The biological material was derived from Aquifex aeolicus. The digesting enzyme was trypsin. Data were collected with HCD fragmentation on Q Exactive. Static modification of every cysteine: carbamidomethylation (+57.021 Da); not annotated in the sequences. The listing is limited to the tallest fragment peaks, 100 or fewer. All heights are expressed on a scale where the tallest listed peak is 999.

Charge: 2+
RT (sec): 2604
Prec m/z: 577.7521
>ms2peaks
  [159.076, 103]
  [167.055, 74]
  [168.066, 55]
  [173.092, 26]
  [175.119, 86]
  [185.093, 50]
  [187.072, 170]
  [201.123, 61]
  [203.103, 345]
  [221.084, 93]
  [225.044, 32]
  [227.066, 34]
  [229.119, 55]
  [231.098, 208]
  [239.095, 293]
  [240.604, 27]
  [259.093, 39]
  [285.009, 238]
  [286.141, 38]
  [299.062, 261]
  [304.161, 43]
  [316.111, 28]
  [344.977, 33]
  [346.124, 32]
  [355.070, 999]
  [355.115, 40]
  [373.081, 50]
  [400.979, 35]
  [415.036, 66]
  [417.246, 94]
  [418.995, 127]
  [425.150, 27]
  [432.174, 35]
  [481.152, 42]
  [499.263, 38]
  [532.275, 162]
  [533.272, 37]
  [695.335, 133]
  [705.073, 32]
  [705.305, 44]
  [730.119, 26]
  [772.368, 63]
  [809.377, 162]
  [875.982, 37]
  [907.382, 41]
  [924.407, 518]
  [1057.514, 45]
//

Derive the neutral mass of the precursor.
1153.490 Da, the result of (m/z minus 1.00728) times 2.

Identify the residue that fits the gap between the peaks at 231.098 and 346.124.
Taking the difference yields 115.026, in agreement with aspartate (D), residue mass 115.027.

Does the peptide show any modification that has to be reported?
No, there is none to report.

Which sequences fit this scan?
TEDNYDLER (near certain, 99%)

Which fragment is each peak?
175.119 -> y1+, 203.103 -> a2+, 231.098 -> b2+, 304.161 -> y2+, 346.124 -> b3+, 417.246 -> y3+, 532.275 -> y4+, 695.335 -> y5+, 809.377 -> y6+, 907.382 -> y7-NH3+, 924.407 -> y7+

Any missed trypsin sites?
None present.

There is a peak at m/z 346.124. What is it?
That peak, m/z 346.124, is b3+: the first 3 residues (TED), charge 1+.